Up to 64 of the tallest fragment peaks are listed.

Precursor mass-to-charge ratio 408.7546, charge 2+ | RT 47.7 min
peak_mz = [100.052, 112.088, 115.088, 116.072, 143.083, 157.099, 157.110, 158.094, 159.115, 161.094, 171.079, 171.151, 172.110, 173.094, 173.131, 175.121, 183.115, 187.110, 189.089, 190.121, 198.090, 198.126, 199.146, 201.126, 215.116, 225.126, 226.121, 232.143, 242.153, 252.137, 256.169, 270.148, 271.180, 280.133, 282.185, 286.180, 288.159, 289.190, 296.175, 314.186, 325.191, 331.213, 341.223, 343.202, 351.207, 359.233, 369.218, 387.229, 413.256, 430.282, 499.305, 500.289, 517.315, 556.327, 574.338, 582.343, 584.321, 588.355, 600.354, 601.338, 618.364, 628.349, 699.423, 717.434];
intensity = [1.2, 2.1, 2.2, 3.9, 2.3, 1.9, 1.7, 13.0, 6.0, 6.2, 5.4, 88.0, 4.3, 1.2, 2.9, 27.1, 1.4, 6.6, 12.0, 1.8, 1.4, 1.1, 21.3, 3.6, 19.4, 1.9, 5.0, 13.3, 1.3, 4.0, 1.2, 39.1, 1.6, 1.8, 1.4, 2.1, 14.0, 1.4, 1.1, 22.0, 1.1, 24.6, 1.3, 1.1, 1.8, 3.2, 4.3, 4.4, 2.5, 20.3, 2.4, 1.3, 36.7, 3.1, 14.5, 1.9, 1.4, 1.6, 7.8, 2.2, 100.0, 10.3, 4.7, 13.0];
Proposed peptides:
* VVTSVVGR: very strong, 99%
PTMs: none | Elemental formula: C35H65N11O11 | Monoisotopic mass: 815.4865 Da | Precursor mass error: +10.0 ppm | Share of listed intensity explained: 88% | Backbone bonds with an ion: 7 of 7 | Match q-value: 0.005 | Source protein: Putative cell wall binding repeat 2-containing protein (Dhaf_4483, B8FWI6) | Observed mass: 815.495 Da
Ion assignments: y1 +R = 175.12, y2 +G = 232.14, y3 +V = 331.21, y4 +V = 430.28, y5 +S = 517.32, y6 +T = 618.36, y7 +V = 717.43, b2 +VV = 199.15, b4 +TS = 387.23, y1-H2O = 157.11, y1-NH3 = 158.09, y2-NH3 = 215.12, y3-NH3 = 314.19, y4-NH3 = 413.26, y5-H2O = 499.31, y5-NH3 = 500.29, y6-H2O = 600.35, y6-NH3 = 601.34, y7-H2O = 699.42, b3-H2O = 282.19, b4-H2O = 369.22, a2 = 171.15, a4 = 359.23, VG internal = 157.10, SV-CO internal = 159.12, TS-CO internal = 161.09, TS-H2O internal = 171.08, VT-CO internal = 173.13, VT-H2O internal = 183.12, SV internal = 187.11, TS internal = 189.09, VT internal = 201.13, VVG internal = 256.17, VTS-H2O internal = 270.15, SVV internal = 286.18, VTS internal = 288.16, SVVG internal = 343.20, R-NH3 immonium = 112.09

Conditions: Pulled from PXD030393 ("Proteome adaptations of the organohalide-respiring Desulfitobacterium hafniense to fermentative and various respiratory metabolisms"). The sample was prepared from Desulfitobacterium hafniense DCB-2. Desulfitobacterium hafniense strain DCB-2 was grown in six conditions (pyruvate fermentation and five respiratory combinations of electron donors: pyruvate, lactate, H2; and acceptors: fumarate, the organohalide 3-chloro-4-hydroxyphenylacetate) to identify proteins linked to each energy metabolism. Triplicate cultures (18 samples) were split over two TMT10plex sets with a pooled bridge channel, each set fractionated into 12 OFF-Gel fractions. Recorded for this sample: strain: DCB-2; material: cells; extract: OFF-Gel peptide fraction; fraction: 12. Proteins were proteolysed with trypsin. How were the spectra acquired? On Orbitrap Fusion Lumos, using HCD.